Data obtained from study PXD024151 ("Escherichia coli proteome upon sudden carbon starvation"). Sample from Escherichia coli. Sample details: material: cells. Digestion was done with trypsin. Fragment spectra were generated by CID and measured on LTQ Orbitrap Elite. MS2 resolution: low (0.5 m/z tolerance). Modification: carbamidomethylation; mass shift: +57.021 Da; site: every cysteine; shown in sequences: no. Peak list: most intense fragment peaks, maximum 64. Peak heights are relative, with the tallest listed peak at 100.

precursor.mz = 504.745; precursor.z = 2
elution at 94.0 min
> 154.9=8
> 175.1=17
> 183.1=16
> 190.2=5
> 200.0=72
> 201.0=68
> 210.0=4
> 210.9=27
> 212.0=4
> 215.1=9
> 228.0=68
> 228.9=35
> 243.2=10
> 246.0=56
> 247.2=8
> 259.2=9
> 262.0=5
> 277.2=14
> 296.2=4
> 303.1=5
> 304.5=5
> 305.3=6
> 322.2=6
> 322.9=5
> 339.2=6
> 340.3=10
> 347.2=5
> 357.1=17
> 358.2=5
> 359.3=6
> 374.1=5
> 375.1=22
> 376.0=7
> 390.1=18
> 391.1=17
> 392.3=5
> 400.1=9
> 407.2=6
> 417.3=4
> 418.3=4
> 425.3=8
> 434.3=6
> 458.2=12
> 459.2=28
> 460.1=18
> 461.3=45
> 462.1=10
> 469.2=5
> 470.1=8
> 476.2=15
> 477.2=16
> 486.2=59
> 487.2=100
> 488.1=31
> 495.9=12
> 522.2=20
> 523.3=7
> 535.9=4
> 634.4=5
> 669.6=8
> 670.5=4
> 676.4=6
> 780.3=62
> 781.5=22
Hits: {"N[-17.0265]IEFFEAR": 0.50}
Observed mass: 1007.475 Da
Matched peaks: 175.1: y1, 183.1: a2, 210.9: b2, 246.0: y2, 322.2: b3-H2O, 375.1: y3, 376.0: y3+i, 459.2: a4, 469.2: b4-H2O, 470.1: b4-NH3, 487.2: b4, 488.1: b4+i, 495.9: p-H2O²⁺, 522.2: y4, 523.3: y4+i